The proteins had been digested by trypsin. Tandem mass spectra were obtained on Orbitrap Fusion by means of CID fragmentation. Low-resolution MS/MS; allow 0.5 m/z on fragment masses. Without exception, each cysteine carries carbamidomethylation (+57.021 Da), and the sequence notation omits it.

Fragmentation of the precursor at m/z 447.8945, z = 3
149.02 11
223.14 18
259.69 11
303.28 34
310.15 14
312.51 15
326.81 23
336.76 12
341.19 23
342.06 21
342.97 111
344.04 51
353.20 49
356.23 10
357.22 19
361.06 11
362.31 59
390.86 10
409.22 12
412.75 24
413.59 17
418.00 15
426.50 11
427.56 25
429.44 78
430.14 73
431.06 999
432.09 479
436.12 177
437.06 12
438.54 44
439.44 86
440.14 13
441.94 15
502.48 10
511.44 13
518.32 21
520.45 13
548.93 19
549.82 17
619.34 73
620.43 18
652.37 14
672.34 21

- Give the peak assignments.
  y_3 (303.28) | y_4 (431.06) | y_5 (518.32) | y_6 (619.34) | b_6++ (326.81) | b_7++ (362.31) | b_8++ (412.75) | y_7-H2O (672.34) | b_7-H2O++ (353.20) | y_6 isotope (620.43)

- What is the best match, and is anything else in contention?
  HLADNTATSQGAR
Confidence: firm, 99%

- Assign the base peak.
  The ion at m/z 431.06 is y_4, corresponding to the last 4 residues (QGAR), charge 1+.

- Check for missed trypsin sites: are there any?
  No missed cleavages.

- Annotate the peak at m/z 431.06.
  The peak at m/z 431.06 belongs to y_4, i.e. the last 4 residues (QGAR), charge 1+.

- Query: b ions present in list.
  b6, b7 and b8.